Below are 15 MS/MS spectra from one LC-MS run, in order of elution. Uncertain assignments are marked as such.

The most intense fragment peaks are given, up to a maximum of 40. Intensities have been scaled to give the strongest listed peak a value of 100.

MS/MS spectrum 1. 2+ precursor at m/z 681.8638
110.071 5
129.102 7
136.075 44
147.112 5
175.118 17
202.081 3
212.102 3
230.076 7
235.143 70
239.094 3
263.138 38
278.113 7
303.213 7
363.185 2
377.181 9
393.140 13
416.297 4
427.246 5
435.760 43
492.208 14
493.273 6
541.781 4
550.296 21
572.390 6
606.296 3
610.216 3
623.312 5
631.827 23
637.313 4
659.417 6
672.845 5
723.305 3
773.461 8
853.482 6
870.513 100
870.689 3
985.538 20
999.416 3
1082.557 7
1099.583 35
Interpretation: VYNDPNSGVIKR with an M+1 precursor (confidence 99%)
Modifications: none; Bonds covered: 10 of 11; Protein: Single-stranded DNA-binding protein (AXG93_1390s1230, A0A176W7U1); Residues whose order the peaks leave open: G8-V9
Matched peaks:
y1: 175.118
y2: 303.213
y3: 416.297
y5: 572.390
y6: 659.417
y7: 773.461
y8: 870.513
y8 2+: 435.760
y9: 985.538
y9 2+: 493.273
y10: 1099.583
y10 2+: 550.296
y11 2+: 631.827
b2: 263.138
b3: 377.181
b4: 492.208
y8-NH3: 853.482
y8-NH3 2+: 427.246
y10-NH3: 1082.557
y10-NH3 2+: 541.781
y11-NH3 2+: 623.312
a2: 235.143
parent-NH3 2+: 672.845
int. NS: 202.081
int. PN: 212.102
int. ND: 230.076
int. YN: 278.113
int. YND: 393.140
immonium Y: 136.075

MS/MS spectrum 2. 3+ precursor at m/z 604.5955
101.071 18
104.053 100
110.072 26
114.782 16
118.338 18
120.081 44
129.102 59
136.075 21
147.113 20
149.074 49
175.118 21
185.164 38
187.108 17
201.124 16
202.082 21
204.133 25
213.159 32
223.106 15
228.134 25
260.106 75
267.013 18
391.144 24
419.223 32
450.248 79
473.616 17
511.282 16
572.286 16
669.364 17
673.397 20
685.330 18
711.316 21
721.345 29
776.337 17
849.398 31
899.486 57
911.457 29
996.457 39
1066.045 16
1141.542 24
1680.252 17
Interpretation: MQMMM(ox)TEGGQHLSQGK with an M+2 precursor (confidence 65%); else MQMM(ox)MTEGGQHLSQGK with an M+2 precursor (confidence 25%)
Protein: Cellulose synthase (AXG93_702s1210, A0A176W919)
Matched peaks (best match):
y1: 147.113
y2: 204.133
y4: 419.223
y6: 669.364
y9: 911.457
y11: 1141.542
b2: 260.106
b3: 391.144
y1-H2O: 129.102
y2-NH3: 187.108
immonium Q: 101.071
immonium M: 104.053
immonium H: 110.072

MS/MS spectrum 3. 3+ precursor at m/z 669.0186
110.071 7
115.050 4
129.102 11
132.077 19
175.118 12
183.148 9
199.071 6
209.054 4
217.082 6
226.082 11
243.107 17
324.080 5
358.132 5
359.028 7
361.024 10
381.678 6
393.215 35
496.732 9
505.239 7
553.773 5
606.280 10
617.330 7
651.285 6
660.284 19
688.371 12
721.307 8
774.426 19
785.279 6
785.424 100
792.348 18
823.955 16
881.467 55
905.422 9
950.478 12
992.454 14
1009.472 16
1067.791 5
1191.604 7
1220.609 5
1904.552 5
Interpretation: NQDVNRPAGGPIPAQQSVR with an M+1 precursor (confidence 99%)
Modifications: none; Bonds covered: 9 of 18; Protein: Btz domain-containing protein (AXG93_4225s1220, A0A176WRT0); Residues whose order the peaks leave open: N1-Q2, N5-G10, Q15-V18
Matched peaks:
y1: 175.118
y5: 617.330
y6: 688.371
y7: 785.424
y7 2+: 393.215
y15 2+: 774.426
y16 2+: 823.955
y17 2+: 881.467
b2: 243.107
b3: 358.132
b10: 1009.472
b10 2+: 505.239
b11 2+: 553.773
b2-NH3: 226.082
b10-NH3: 992.454
b10-NH3 2+: 496.732
int. GG: 115.050

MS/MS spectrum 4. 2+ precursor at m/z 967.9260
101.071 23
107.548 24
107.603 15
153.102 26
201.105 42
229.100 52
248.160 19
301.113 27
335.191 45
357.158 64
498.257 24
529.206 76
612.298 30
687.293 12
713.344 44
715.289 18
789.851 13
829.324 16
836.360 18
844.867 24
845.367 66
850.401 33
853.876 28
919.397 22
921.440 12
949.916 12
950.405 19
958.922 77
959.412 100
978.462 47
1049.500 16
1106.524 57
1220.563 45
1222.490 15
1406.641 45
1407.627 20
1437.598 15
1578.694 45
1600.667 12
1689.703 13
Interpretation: PMQGDWNGAGAHTNYSTK (confidence 99%)
Modifications: none; Bonds covered: 15 of 17; Residues whose order the peaks leave open: G4-D5, T17-K18
Matched peaks:
y2: 248.160
y3: 335.191
y4: 498.257
y5: 612.298
y6: 713.344
y7: 850.401
y8: 921.440
y9: 978.462
y10: 1049.500
y11: 1106.524
y12: 1220.563
y13: 1406.641
y15: 1578.694
y15 2+: 789.851
y16 2+: 853.876
y17 2+: 919.397
b2: 229.100
b3: 357.158
b5: 529.206
b6: 715.289
b7: 829.324
b14: 1437.598
b15: 1600.667
y16-H2O 2+: 844.867
y16-NH3 2+: 845.367
a2: 201.105
a6: 687.293
parent-H2O 2+: 958.922
parent-NH3 2+: 959.412
int. QGD: 301.113
immonium Q: 101.071

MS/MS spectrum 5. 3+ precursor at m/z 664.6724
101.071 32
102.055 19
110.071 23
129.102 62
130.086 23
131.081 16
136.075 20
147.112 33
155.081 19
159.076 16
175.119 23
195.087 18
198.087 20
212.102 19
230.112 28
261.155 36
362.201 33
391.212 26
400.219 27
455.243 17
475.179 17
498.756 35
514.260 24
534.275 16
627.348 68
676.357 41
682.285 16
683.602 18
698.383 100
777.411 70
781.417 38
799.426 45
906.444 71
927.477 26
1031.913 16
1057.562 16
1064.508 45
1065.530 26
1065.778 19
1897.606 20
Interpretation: IRDELATQSAETSNLTNK with an M+1 precursor (confidence 99%)
Modifications: none; Bonds covered: 11 of 17; Residues whose order the peaks leave open: I1-E4, S9-A10, S13-L15
Matched peaks:
y1: 147.112
y2: 261.155
y2 2+: 131.081
y3: 362.201
y6: 676.357
y7: 777.411
y8: 906.444
y10: 1064.508
b4: 514.260
b5: 627.348
b6: 698.383
b7: 799.426
b7 2+: 400.219
b8: 927.477
y1-H2O: 129.102
y1-NH3: 130.086
b7-H2O: 781.417
b7-H2O 2+: 391.212
b8-H2O 2+: 455.243
b9-H2O 2+: 498.756
b10-H2O 2+: 534.275
int. SA: 159.076
int. TQ-H2O: 212.102
int. TQ: 230.112
immonium Q: 101.071
immonium E: 102.055

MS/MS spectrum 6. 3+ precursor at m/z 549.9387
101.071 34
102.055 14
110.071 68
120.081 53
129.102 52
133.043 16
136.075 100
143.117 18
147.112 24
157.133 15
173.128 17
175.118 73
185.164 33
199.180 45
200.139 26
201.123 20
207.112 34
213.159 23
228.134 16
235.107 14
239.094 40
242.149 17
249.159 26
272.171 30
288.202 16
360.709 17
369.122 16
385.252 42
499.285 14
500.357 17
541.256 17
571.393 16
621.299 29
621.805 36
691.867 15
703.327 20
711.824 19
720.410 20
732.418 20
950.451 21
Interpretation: GALYPGHSSEDIMLR with an M+2 precursor (confidence 60%)
Matched peaks:
y1: 175.118
y2: 288.202
y8: 950.451
y11 2+: 621.299
b3: 242.149
a2: 101.071
immonium E: 102.055
immonium H: 110.071
immonium Y: 136.075
y11 2+ isotope: 621.805

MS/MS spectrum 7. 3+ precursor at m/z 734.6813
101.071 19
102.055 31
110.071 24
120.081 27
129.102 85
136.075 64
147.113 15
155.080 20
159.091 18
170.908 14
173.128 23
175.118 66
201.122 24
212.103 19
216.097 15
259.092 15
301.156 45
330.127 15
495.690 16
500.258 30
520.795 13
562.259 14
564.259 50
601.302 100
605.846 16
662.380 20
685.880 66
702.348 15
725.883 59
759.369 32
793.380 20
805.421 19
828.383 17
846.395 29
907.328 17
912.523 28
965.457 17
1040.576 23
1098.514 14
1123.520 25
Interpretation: KIYVWDYEEESGTPSNQR with an M+1 precursor (confidence 90%)
Modifications: none; Bonds covered: 6 of 17; Residues whose order the peaks leave open: K1-D6, Y7-E10, P14-Q17
Matched peaks:
y1: 175.118
y5: 601.302
y5 2+: 301.156
y6: 702.348
y7: 759.369
y8: 846.395
b6: 805.421
y8-H2O: 828.383
immonium Q: 101.071
immonium E: 102.055
immonium Y: 136.075
immonium W: 159.091

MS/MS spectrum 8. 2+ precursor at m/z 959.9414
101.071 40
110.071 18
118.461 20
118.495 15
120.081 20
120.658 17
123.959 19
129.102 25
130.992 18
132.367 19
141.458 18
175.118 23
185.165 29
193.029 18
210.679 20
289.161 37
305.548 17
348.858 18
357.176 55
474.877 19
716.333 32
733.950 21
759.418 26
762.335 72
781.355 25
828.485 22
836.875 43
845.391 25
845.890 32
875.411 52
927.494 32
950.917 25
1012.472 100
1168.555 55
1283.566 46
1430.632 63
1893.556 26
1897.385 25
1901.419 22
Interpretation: IDQMFDGVHINETENR with an M+1 precursor (confidence 99%)
Modifications: none; Bonds covered: 8 of 15; Residues whose order the peaks leave open: I1-D2, M4-D6, G7-V8, N11-E14
Matched peaks:
y1: 175.118
y2: 289.161
y6: 762.335
y7: 875.411
y8: 1012.472
y10: 1168.555
y13 2+: 781.355
y14 2+: 845.391
b3: 357.176
y14-NH3 2+: 836.875
parent-NH3 2+: 950.917
immonium Q: 101.071
immonium H: 110.071
immonium F: 120.081
y14 2+ isotope: 845.890

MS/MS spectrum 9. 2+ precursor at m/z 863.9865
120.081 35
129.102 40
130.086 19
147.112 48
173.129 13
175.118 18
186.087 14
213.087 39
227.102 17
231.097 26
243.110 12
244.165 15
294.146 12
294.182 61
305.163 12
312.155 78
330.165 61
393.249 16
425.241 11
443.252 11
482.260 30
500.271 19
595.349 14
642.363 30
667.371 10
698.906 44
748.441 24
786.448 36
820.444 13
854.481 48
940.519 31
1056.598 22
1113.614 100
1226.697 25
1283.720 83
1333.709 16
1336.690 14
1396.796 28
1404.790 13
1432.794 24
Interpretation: ETVLGLGGGRPPAQVFK with an M+1 precursor (confidence 99%)
Modifications: none; Bonds covered: 10 of 16; Protein: oligopeptidase A (AXG93_4079s1310, A0A176VT97); Residues whose order the peaks leave open: E1-T2, G8-R10, P11-Q14
Matched peaks:
y1: 147.112
y2: 294.182
y3: 393.249
y7: 786.448
y10: 1056.598
y11: 1113.614
y12: 1226.697
y13: 1283.720
y13 2+: 642.363
y14: 1396.796
y14 2+: 698.906
y15 2+: 748.441
b2: 231.097
b3: 330.165
b4: 443.252
b5: 500.271
b10: 940.519
b14: 1333.709
b15: 1432.794
y1-H2O: 129.102
y1-NH3: 130.086
b2-H2O: 213.087
b3-H2O: 312.155
b4-H2O: 425.241
b5-H2O: 482.260
b6-H2O: 595.349
a15: 1404.790
parent-H2O 2+: 854.481
immonium F: 120.081

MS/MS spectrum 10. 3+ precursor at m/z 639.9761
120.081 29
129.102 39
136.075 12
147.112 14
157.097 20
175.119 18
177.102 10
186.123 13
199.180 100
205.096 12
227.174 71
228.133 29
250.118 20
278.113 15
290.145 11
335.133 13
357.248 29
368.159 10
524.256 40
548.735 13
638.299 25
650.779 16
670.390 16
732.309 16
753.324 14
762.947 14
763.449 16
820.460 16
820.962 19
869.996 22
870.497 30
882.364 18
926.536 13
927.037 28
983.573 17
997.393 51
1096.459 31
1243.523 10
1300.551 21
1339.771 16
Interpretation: LLLNYGFVDEDNPHDR with an M+1 precursor (confidence 98%)
Modifications: none; Bonds covered: 12 of 15; Protein: Rubisco LSMT substrate-binding domain-containing protein (AXG93_4876s1110, A0A176WC59); Residues whose order the peaks leave open: L3-N4, P13-H14
Matched peaks:
y1: 175.119
y2: 290.145
y4: 524.256
y5: 638.299
y6: 753.324
y7: 882.364
y8: 997.393
y9: 1096.459
y9 2+: 548.735
y10: 1243.523
y11: 1300.551
y11 2+: 650.779
y12 2+: 732.309
b2: 227.174
y6-H2O 2+: 368.159
a2: 199.180
int. GF-CO: 177.102
int. GF: 205.096
int. LN: 228.133
int. NY-CO: 250.118
int. NY: 278.113
int. NYG: 335.133
immonium F: 120.081
immonium Y: 136.075

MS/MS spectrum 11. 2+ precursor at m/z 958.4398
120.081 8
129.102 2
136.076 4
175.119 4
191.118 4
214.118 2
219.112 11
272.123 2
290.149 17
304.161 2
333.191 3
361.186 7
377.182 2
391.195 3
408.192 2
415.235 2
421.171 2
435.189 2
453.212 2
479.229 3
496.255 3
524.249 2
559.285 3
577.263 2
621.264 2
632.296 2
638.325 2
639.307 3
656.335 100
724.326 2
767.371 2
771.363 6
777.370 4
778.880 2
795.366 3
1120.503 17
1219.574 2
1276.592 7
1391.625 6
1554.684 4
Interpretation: FAAAYDGVYWDPPASER with an M+1 precursor (confidence 99%)
Modifications: none; Bonds covered: 14 of 16; Residues whose order the peaks leave open: F1-A2, P13-A14
Matched peaks:
y1: 175.119
y2: 304.161
y3: 391.195
y5: 559.285
y6: 656.335
y7: 771.363
y8 2+: 479.229
y9: 1120.503
y10: 1219.574
y11: 1276.592
y12: 1391.625
y13: 1554.684
b2: 219.112
b3: 290.149
b4: 361.186
b5: 524.249
b8: 795.366
y6-H2O: 638.325
y6-NH3: 639.307
b6-H2O: 621.264
a2: 191.118
a4: 333.191
a5: 496.255
a8: 767.371
int. AAA: 214.118
int. DGV: 272.123
int. AAAY: 377.182
int. AAYD: 421.171
int. YDGV: 435.189
immonium F: 120.081
immonium Y: 136.076

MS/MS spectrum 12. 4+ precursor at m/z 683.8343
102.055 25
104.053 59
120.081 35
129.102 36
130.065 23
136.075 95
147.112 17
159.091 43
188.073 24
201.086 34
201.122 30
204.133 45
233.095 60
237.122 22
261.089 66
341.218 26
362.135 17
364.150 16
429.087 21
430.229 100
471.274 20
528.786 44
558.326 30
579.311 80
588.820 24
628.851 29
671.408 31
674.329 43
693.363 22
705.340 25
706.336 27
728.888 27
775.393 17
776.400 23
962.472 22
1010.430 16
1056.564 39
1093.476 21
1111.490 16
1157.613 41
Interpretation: METPDHWITYAEVTN(deam)GNVLKPEGK with an M+2 precursor (confidence 90%)
Modifications: deamidation on N15; Bonds covered: 15 of 23; Protein: Flavodoxin-like domain-containing protein (AXG93_4461s1430, A0A176WRJ6); Residues whose order the peaks leave open: M1-E2, P4-I8, G16-V18, P21-E22
Matched peaks:
y1: 147.112
y2: 204.133
y4: 430.229
y5: 558.326
y6: 671.408
y9 2+: 471.274
y10: 1056.564
y10 2+: 528.786
y11: 1157.613
y11 2+: 579.311
y12 2+: 628.851
y13 2+: 693.363
y14 2+: 728.888
b2: 261.089
b3: 362.135
b8: 1010.430
b9: 1111.490
y1-H2O: 129.102
b9-H2O: 1093.476
a2: 233.095
int. AE: 201.086
int. VT: 201.122
int. YAE: 364.150
immonium E: 102.055
immonium M: 104.053
immonium Y: 136.075
immonium W: 159.091

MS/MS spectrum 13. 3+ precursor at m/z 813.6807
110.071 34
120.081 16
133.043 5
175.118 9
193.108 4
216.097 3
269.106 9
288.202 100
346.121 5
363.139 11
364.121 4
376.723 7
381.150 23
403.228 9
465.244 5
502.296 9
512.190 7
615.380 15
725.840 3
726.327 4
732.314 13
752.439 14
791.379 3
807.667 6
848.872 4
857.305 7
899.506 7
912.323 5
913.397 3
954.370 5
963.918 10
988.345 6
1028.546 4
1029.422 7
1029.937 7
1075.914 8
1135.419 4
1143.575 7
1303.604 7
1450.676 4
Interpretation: NEHMTEDMFC(cam)DEFHLVDLR with an M+1 precursor (confidence 99%)
Modifications: carbamidomethylation on C10; Bonds covered: 17 of 18; Protein: NAD-dependent epimerase/dehydratase domain-containing protein (AXG93_464s1100, A0A176WQI7); Residues whose order the peaks leave open: N1-E2
Matched peaks:
y1: 175.118
y2: 288.202
y3: 403.228
y4: 502.296
y5: 615.380
y6: 752.439
y6 2+: 376.723
y7: 899.506
y8: 1028.546
y9: 1143.575
y10: 1303.604
y11: 1450.676
y11 2+: 725.840
y13 2+: 848.872
y14 2+: 913.397
y15 2+: 963.918
y17 3+: 732.314
b3: 381.150
b4: 512.190
b7: 857.305
b8: 988.345
b9: 1135.419
b14 2+: 912.323
b17 2+: 1075.914
b3-H2O: 363.139
b3-NH3: 364.121
a2: 216.097
parent-NH3 3+: 807.667
int. HM: 269.106
int. TED: 346.121
int. HLVD: 465.244
immonium H: 110.071
immonium F: 120.081
immonium C(cam): 133.043

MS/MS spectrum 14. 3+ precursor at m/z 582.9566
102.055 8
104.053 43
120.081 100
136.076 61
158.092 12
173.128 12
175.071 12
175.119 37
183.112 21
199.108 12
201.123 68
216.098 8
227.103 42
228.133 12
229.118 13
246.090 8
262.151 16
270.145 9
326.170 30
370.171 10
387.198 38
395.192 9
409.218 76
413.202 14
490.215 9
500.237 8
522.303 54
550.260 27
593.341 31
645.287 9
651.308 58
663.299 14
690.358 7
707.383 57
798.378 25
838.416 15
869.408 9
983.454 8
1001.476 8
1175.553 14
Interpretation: SSLNTFLNAFTYPDR with an M+1 precursor (confidence 99%)
Modifications: none; Bonds covered: 8 of 14; Residues whose order the peaks leave open: L3-L7, P13-D14
Matched peaks:
y1: 175.119
y3: 387.198
y4: 550.260
y5: 651.308
y6: 798.378
y7: 869.408
y8: 983.454
b2: 175.071
y1-NH3: 158.092
y3-NH3: 370.171
b3-H2O: 270.145
immonium F: 120.081
immonium Y: 136.076

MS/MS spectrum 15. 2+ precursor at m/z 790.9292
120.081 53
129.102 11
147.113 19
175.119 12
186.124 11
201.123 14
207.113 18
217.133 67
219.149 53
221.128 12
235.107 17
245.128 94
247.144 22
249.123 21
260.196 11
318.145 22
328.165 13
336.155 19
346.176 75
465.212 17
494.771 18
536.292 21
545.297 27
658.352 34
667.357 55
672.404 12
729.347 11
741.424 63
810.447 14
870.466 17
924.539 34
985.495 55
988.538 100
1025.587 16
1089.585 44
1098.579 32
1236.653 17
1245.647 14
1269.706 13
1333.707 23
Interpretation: VFPFTPEM(ox)IEILK with an M+1 precursor (confidence 95%)
Modifications: oxidation on M8; Bonds covered: 6 of 12; Residues whose order the peaks leave open: V1-F2, P6-I11
Matched peaks:
y1: 147.113
y2: 260.196
y8: 988.538
y8 2+: 494.771
y9: 1089.585
y9 2+: 545.297
y10: 1236.653
y11: 1333.707
y11 2+: 667.357
b2: 247.144
y1-H2O: 129.102
y8-CH4SO: 924.539
y9-CH4SO: 1025.587
y9-H2O 2+: 536.292
y11-CH4SO: 1269.706
y11-H2O 2+: 658.352
a2: 219.149
int. FP-CO: 217.133
int. FT-CO: 221.128
int. FP: 245.128
int. FT: 249.123
int. PFT-H2O: 328.165
int. PFT: 346.176
int. PEM(ox)IEI: 729.347
immonium F: 120.081

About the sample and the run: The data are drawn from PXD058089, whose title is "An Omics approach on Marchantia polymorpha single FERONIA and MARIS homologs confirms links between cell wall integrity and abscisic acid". The sample under study is from Marchantia polymorpha. Conditions of this sample: run type: fraction series; material: thallus with rhizoids; pooled conditions: Tak-1, Tak-2, Mpfer-1, Mpmri-1; extract: strong cation exchange fractionation; fraction: SCX fraction 8. The peptides result from digestion with trypsin. The fragmentation method was HCD, and the measurements were made on Q Exactive Plus.